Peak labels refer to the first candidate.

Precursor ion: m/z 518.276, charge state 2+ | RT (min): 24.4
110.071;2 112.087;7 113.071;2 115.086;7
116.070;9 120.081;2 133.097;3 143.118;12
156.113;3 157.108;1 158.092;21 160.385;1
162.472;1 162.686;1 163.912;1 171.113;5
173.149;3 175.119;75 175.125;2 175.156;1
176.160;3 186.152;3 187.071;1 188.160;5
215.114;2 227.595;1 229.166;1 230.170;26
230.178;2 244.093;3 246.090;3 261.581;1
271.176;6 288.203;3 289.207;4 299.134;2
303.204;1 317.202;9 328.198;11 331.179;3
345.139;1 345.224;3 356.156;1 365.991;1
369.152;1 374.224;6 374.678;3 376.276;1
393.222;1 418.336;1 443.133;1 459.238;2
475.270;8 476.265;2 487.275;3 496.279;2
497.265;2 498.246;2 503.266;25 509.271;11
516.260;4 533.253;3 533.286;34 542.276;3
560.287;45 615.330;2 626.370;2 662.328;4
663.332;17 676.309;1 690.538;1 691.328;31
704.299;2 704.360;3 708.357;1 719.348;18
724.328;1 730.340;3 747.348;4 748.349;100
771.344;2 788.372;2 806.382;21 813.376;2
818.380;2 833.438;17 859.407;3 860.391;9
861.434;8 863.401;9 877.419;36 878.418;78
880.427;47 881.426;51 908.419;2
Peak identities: 112.087 (immonium R-NH3), 143.118 (int GI-CO), 157.108 (y1-H2O+), 158.092 (y1-NH3+), 171.113 (int GI), 175.119 (y1+), 187.071 (int GE), 230.170 (intact tag), 244.093 (int GEG), 246.090 (int GMG), 271.176 (y2-NH3+), 288.203 (y2+), 289.207 (a1+), 317.202 (b1+), 328.198 (y3-NH3+), 345.224 (y3+), 374.224 (b2+), 459.238 (y4-NH3+), 475.270 (a3+), 476.265 (y4+), 503.266 (b3+), 509.271 (p-H2O++), 516.260 (y5-NH3+), 533.286 (y5+), 542.276 (b4-H2O+), 560.287 (b4+), 662.328 (y6+), 663.332 (a5+), 691.328 (b5+), 719.348 (y7+), 730.340 (b6-H2O+), 748.349 (b6+), 833.438 (a7+), 861.434 (b7+)
Likeliest peptide: [TMT6plex]-SGEGMGIR (near certain, 99%)
PTMs: a TMT 6/10/11-plex tag on the N-terminus | Chemical formula: C39[13C]4H75N12[15N]O14S | Explained intensity: 59% | Cleavages seen: 7 of 7

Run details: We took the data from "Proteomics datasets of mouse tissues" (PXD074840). Sample species: Mus musculus. Tissue lysis in RIPA, acetone precipitation, trypsin digestion, TMT11plex labelling, ZIC-HILIC glycopeptide enrichment; Vanquish Neo nanoLC, Orbitrap Exploris 240, DDA stepped HCD. Conditions of this sample: strain: C57BL/6N; sex: male and female mixed in TMT set. The proteins were cleaved with trypsin. Precursors were fragmented using HCD; instrument: Orbitrap Exploris 240.